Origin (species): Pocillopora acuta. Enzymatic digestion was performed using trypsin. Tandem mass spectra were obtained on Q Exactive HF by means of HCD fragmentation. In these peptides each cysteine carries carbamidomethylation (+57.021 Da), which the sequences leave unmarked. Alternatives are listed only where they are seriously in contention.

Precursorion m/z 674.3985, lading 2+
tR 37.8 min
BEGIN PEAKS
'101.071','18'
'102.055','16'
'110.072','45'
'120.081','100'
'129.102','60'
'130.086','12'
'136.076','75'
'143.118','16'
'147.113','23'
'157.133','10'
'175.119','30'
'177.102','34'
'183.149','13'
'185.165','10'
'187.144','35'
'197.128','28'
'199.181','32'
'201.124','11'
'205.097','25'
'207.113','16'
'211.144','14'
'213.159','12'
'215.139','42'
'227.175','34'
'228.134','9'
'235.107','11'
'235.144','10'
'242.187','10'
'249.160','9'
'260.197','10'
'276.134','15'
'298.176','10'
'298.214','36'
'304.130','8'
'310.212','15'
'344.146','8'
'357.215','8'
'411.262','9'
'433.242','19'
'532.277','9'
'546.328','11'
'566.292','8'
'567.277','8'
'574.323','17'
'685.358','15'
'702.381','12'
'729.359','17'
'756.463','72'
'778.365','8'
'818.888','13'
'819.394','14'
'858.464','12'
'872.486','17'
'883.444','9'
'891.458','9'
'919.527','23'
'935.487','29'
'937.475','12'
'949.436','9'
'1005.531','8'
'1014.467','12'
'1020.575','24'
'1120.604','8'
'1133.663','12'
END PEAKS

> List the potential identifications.
ITLTYPIINATK 99%

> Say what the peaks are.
{"129.102": "y1-H2O", "130.086": "y1-NH3", "136.076": "imm(Y)", "147.113": "y1", "187.144": "a2", "197.128": "b2-H2O", "215.139": "b2", "310.212": "b3-H2O", "411.262": "b4-H2O", "433.242": "y4", "546.328": "y5", "574.323": "b5-H2O", "756.463": "y7", "919.527": "y8", "1020.575": "y9", "1133.663": "y10"}